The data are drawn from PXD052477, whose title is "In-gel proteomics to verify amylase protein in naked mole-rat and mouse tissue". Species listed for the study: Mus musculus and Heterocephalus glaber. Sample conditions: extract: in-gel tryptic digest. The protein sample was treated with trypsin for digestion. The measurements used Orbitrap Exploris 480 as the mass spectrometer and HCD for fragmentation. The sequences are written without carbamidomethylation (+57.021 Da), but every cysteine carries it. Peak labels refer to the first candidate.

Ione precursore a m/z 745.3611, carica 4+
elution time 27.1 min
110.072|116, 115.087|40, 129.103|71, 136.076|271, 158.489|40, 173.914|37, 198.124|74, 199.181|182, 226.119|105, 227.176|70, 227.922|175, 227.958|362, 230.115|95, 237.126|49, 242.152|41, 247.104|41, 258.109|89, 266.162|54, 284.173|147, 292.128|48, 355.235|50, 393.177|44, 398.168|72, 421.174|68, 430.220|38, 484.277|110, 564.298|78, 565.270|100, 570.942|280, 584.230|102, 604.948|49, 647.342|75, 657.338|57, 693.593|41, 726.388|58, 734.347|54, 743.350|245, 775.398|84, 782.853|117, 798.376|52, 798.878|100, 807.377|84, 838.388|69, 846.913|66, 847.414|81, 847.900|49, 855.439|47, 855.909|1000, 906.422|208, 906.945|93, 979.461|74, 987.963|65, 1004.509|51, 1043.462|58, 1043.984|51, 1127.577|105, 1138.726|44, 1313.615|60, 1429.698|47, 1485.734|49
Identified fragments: 284.17: y2 +HK | 726.39: y6 | 855.44: y7 +E | 1127.58: y10 +SGK | 564.30: y10++ | 743.35: y14++ | 807.38: y15++ +Q | 855.91: y16++ +P | 570.94: y16+++ | 906.42: y17++ +T | 987.96: y18++ +Y | 227.18: b2 +IL | 355.24: b3 +Q | 484.28: b4 +E | 647.34: b5 +Y | 775.40: b6 +Q | 1004.51: b8 +TQ | 129.10: y1-H2O | 266.16: y2-H2O | 734.35: y14-H2O++ | 798.38: y15-H2O++ | 798.88: y15-NH3++ | 846.91: y16-H2O++ | 979.46: y18-NH3++ | 199.18: a2 | 198.12: int(PQ-CO) | 226.12: int(PQ) | 230.12: int(QT) | 242.15: int(LQ) | 258.11: int(QE) | 292.13: int(YQ) | 393.18: int(YQT) | 398.17: int(PQGD) | 421.17: int(QEY) | 584.23: int(PQGDAD) | 110.07: imm. H | 136.08: imm. Y | 847.41: y16-H2O++ 13C
Potential peptides:
#1 ILQEYQTQYTPQGDADSGKENQTVHK [99%]
Modifications: none | Precursor mass error: +3.3 ppm | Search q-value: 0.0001 | Precursor neutral mass: 2977.415 Da | Residues the ladder does not order: T7-Q8, G13-D16, S17-K19, N21-V24, H25-K26